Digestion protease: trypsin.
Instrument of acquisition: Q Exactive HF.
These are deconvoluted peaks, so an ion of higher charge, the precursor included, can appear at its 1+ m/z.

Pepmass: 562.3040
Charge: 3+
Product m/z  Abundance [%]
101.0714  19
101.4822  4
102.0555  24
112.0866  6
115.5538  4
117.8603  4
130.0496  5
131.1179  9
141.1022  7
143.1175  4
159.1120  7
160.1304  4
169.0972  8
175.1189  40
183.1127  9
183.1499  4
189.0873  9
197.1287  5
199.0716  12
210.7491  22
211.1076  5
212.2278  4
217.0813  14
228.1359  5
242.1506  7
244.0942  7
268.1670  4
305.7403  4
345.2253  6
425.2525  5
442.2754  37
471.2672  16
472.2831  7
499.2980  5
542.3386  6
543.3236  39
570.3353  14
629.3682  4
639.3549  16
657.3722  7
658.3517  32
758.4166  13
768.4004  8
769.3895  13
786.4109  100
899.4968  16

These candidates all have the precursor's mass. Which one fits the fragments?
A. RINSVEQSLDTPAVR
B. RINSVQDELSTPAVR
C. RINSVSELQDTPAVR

Answer C: RINSVSELQDTPAVR. b and y ions matched to peaks: 7 for A, 6 for B and 10 for C.

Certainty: confident, 99%
Fragment assignments: {"101.07": "imm. Q", "102.06": "imm. E", "112.09": "imm. R-NH3", "141.10": "int. PA-CO", "169.10": "int. PA", "175.12": "y1", "189.09": "int. SE-CO", "199.07": "int. SE-H2O", "217.08": "int. SE", "228.14": "int. IN", "242.15": "int. LQ", "244.09": "int. QD", "268.17": "int. PAV", "345.23": "y3", "425.25": "y4-NH3", "442.28": "y4", "471.27": "b4", "542.34": "a5", "543.32": "y5", "570.34": "b5", "629.37": "a6", "639.35": "b6-H2O", "657.37": "b6", "658.35": "y6", "758.42": "a7", "768.40": "b7-H2O", "769.39": "b7-NH3", "786.41": "b7", "899.50": "b8"}